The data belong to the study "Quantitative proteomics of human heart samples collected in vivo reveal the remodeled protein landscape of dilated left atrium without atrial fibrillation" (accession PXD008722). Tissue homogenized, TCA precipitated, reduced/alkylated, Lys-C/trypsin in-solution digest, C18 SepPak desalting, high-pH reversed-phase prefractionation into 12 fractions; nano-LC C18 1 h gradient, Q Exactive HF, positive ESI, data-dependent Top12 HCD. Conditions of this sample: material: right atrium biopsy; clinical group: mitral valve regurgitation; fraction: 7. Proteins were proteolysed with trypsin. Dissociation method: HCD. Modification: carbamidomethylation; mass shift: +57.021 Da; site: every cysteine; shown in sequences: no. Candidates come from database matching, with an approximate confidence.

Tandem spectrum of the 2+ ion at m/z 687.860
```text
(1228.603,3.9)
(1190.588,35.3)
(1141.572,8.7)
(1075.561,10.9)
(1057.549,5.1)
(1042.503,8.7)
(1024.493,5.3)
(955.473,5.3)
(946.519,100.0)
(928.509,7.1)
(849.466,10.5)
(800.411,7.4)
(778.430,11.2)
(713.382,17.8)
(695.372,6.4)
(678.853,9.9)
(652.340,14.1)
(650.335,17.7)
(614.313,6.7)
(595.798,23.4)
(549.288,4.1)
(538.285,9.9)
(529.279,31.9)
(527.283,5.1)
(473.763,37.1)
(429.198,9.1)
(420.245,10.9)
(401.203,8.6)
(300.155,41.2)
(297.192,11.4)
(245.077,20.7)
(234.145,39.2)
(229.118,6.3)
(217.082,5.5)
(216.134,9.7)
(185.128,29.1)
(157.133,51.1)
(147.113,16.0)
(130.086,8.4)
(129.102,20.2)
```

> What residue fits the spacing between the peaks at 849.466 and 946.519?
The spacing of 97.053 matches proline (P), whose residue mass is 97.053.

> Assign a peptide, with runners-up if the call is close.
ALDEPAKTESVSK, probability 99%

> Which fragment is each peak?
129.102 -> y1-H2O | 130.086 -> y1-NH3 | 147.113 -> y1 | 157.133 -> a2 | 185.128 -> b2 | 216.134 -> y2-H2O | 217.082 -> int ES | 229.118 -> int LD | 234.145 -> y2 | 245.077 -> int DE | 297.192 -> int PAK | 300.155 -> b3 | 401.203 -> a4 | 420.245 -> y4 | 429.198 -> b4 | 473.763 -> y9++ | 527.283 -> int PAKTE | 529.279 -> y10-H2O++ | 538.285 -> y10++ | 549.288 -> y5 | 595.798 -> y11++ | 614.313 -> int PAKTES | 650.335 -> y6 | 652.340 -> y12++ | 678.853 -> precursor-H2O++ | 778.430 -> y7 | 849.466 -> y8 | 928.509 -> y9-H2O | 946.519 -> y9 | 955.473 -> b9 | 1024.493 -> b10-H2O | 1042.503 -> b10 | 1057.549 -> y10-H2O | 1075.561 -> y10 | 1141.572 -> b11 | 1190.588 -> y11 | 1228.603 -> b12